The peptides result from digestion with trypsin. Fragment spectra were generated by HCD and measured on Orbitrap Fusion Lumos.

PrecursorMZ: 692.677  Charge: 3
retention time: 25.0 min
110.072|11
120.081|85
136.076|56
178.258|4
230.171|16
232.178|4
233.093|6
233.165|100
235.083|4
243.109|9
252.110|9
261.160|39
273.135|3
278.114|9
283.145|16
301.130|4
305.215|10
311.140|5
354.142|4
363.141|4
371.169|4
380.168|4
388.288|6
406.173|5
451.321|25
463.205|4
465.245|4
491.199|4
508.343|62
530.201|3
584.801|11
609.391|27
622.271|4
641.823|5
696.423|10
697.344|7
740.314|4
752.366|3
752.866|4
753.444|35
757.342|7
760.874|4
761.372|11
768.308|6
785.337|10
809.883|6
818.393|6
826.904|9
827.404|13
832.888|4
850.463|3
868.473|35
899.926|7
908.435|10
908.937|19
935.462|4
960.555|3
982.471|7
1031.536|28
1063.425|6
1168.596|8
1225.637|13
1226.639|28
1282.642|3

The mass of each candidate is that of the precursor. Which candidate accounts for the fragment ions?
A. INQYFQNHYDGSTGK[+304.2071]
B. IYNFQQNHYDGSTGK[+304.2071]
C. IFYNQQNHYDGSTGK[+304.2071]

C fits best. In terms of matched b and y ions, the counts are 12 for A, 12 for B and 14 for C.

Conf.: firm, 99%
Fragment annotation:
451.321,y1
508.343,y2
609.391,y3
696.423,y4
753.444,y5
868.473,y6
1031.536,y7
1168.596,y8
584.801,y8^2+
1282.642,y9
641.823,y9^2+
826.904,y12^2+
261.160,b2
908.435,b7
850.463,y6-H2O
697.344,y10-NH3^2+
760.874,y11-H2O^2+
761.372,y11-NH3^2+
818.393,y12-NH3^2+
899.926,y13-NH3^2+
233.165,a2
243.109,internal-NQ
252.110,internal-NH
273.135,internal-HY-CO
278.114,internal-YN
283.145,internal-FY-CO
301.130,internal-HY
311.140,internal-FY
371.169,internal-NQQ
380.168,internal-QNH
406.173,internal-YNQ
530.201,internal-NHYD
110.072,imm(H)
120.081,imm(F)
136.076,imm(Y)
305.215,whole tag
827.404,y12^2+ 13C